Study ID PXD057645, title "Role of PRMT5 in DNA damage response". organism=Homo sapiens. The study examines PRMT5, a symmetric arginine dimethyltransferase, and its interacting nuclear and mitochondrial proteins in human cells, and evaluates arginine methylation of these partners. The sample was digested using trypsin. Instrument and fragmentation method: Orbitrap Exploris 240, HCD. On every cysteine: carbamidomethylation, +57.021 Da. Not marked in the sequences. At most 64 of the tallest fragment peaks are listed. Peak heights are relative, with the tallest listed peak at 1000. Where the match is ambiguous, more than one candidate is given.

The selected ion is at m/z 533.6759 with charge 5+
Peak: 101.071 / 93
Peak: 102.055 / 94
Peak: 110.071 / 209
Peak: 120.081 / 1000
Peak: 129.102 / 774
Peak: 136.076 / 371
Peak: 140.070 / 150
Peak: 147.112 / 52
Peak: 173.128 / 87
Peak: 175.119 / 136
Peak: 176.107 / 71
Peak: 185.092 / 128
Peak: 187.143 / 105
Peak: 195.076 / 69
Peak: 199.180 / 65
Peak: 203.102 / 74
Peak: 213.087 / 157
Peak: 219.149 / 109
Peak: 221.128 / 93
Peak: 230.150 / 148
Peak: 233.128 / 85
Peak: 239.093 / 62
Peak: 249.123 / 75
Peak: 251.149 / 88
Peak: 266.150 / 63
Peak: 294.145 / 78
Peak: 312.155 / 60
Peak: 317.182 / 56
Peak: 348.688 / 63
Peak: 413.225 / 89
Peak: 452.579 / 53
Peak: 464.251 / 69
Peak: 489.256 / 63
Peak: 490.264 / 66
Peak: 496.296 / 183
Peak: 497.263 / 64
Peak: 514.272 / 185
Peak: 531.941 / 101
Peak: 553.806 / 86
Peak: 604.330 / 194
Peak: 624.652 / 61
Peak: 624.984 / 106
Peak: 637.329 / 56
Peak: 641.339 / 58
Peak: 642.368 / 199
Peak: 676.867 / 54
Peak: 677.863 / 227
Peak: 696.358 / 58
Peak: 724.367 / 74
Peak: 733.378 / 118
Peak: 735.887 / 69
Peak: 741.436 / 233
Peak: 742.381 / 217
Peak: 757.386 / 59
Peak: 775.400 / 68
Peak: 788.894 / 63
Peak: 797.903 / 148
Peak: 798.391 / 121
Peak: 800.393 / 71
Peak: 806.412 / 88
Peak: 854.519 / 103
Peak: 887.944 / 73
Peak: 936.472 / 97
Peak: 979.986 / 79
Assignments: y1 at 175.119; y3 at 413.225; y4 at 514.272; y5 at 642.368; y6 at 741.436; y7 at 854.519; y8^2 at 496.296; y9^2 at 553.806; y10^2 at 604.330; y11^2 at 677.863; y12^2 at 742.381; y13^2 at 806.412; y14^2 at 887.944; y15^2 at 936.472; y15^3 at 624.652; y16^2 at 979.986; y17^3 at 696.358; y4-17^2 at 249.123; y12-18^2 at 733.378; y13-17^2 at 797.903; b2-18 at 213.087; b3-18 at 312.155; b7-18 at 775.400; a1 at 102.055; a2 at 203.102; internal SP at 185.092; internal TK at 230.150; internal HL at 251.149; internal TKS at 317.182; internal FTKS at 464.251; immonium Q at 101.071; immonium H at 110.071; immonium F at 120.081; immonium Y at 136.076; y15^3 13C at 624.984
Candidates:
1. ETVFTKSPYQEFTDHLVKTHTR (99%)
Modifications: none | Formula: C120H182N32O37 | Theoretical neutral mass: 2663.3344 Da | Precursor mass error: +3.3 ppm | Share of listed intensity explained: 65% | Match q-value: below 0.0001 | Protein match: Small ribosomal subunit protein uS5 (RPS2, P15880) | Location: 258-279 | Residues whose order the peaks leave open: E1-T5, H20-T21